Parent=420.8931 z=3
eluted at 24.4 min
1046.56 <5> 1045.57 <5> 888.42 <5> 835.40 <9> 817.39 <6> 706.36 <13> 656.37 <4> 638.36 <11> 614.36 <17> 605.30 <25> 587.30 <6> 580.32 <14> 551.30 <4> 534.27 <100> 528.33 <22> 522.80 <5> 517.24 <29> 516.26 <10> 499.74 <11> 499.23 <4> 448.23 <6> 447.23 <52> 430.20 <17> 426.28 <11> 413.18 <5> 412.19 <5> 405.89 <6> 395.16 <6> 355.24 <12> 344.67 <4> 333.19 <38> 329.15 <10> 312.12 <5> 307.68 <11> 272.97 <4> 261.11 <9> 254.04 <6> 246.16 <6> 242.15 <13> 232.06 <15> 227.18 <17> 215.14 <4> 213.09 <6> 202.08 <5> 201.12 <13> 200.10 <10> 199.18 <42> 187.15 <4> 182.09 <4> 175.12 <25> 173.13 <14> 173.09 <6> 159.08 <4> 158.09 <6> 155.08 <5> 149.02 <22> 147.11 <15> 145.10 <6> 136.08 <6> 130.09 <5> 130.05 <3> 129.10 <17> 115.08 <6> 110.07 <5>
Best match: LLQAETASNSAR
Confidence: near certain, 99%
PTMs: none
Bond coverage: 10 of 11
Protein: Nuclear mitotic apparatus protein 1 (NUMA1, Q14980)
Protein positions: 1271-1282
Species: Homo sapiens
Observed mass: 1259.657 Da
Fragment ions: 534.27 [y5] | 447.23 [y4] | 199.18 [a2] | 333.19 [y3] | 517.24 [y5-17] | 175.12 [y1] | 605.30 [y6] | 430.20 [y4-17] | 227.18 [b2] | 242.15 [LQ internal] | 706.36 [y7] | 355.24 [b3] | 638.36 [b6-18] | 426.28 [b4] | 200.10 [QA internal] | 329.15 [QAE internal] | 516.26 [y5-18] | 835.40 [y8] | 817.39 [y8-18] | 173.09 [TA internal] | 246.16 [y2] | 158.09 [y1-17] | 587.30 [y6-18] | 145.10 [TA-28 internal] | 155.08 [TA-18 internal] | 202.08 [SN internal] | 888.42 [y9-18] | 344.67 [y7-18^2] | 656.37 [b6] | 159.08 [AS internal]

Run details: Sample: Homo sapiens. The proteins underwent trypsin digestion. Dissociation method: HCD.